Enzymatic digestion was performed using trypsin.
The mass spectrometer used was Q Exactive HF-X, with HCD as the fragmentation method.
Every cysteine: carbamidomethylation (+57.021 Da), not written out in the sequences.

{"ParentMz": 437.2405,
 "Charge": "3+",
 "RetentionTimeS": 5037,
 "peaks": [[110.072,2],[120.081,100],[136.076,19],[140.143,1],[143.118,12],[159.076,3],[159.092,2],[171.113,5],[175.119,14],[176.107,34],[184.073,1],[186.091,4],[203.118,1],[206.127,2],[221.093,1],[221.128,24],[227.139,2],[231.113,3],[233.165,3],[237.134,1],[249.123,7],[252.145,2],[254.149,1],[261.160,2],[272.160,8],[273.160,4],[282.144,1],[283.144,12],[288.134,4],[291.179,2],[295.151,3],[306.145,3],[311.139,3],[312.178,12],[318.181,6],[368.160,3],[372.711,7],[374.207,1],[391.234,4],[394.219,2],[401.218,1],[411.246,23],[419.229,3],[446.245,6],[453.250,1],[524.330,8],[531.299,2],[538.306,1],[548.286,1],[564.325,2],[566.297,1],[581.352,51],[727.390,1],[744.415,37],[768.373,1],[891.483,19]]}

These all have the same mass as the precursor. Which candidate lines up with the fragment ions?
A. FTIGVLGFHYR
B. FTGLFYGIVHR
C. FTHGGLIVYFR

B
Matches (b and y ions) = 6 for A, 16 for B and 3 for C.

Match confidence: 0.99
Ions assigned: 120.081 (imm F), 581.352 (y5), 744.415 (y6), 221.128 (a2), 411.246 (y3), 891.483 (y7), 136.076 (imm Y), 175.119 (y1), 283.144 (int(FY-28)), 143.118 (int(GL-28)), 312.178 (y2), 272.160 (int(TGL)), 524.330 (y4), 372.711 (y6^2), 249.123 (b2), 446.245 (y7^2), 318.181 (int(GLF)), 171.113 (int(GL)), 288.134 (b3-18), 391.234 (a4), 159.076 (int(TG)), 233.165 (int(LF-28)), 419.229 (b4), 295.151 (y2-17), 311.139 (int(FY)), 231.113 (b2-18), 368.160 (int(FYG)), 306.145 (b3), 291.179 (y5^2), 206.127 (y3^2), 110.072 (imm H), 564.325 (y5-17), 261.160 (int(LF)), 531.299 (y9^2), 394.219 (y3-17), 548.286 (b5-18), 254.149 (int(TGL-18)), 727.390 (y6-17), 768.373 (b7-18), 401.218 (b4-18), 237.134 (int(VH)), 566.297 (b5), 221.093 (int(YG)), 538.306 (a5)